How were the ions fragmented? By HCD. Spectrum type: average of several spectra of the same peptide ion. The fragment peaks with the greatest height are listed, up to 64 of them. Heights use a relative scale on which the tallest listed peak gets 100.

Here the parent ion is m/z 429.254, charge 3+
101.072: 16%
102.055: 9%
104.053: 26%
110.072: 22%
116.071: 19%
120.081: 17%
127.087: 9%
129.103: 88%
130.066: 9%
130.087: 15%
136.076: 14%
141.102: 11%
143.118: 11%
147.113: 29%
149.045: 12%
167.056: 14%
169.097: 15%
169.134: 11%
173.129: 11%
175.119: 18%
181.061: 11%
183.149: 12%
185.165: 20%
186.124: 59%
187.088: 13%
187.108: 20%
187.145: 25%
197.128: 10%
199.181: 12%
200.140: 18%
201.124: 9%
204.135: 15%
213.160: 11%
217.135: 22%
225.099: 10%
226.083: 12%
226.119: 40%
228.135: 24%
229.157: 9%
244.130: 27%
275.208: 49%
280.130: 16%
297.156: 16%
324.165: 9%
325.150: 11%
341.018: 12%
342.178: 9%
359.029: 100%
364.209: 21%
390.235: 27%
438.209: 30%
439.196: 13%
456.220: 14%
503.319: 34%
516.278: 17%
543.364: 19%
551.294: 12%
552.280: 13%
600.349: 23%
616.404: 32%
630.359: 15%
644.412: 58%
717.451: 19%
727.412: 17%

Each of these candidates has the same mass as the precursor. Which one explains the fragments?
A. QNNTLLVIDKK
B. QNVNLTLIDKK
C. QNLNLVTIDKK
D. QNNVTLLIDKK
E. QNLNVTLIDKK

Which one? B, QNVNLTLIDKK.

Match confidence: firm, 99%
Annotated peaks: 129.103 (y1-H2O), 275.208 (y2), 503.319 (y4), 616.404 (y5), 438.209 (b4-H2O), 147.113 (y1), 390.235 (y3), 187.108 (y3-NH3^2+), 717.451 (y6), 101.072 (a1), 130.087 (y1-NH3), 456.220 (b4), 552.280 (b5-NH3), 439.196 (b4-NH3), 551.294 (b5-H2O), 226.083 (b2-NH3), 325.150 (b3-NH3), 225.099 (b2-H2O), 342.178 (b3), 324.165 (b3-H2O)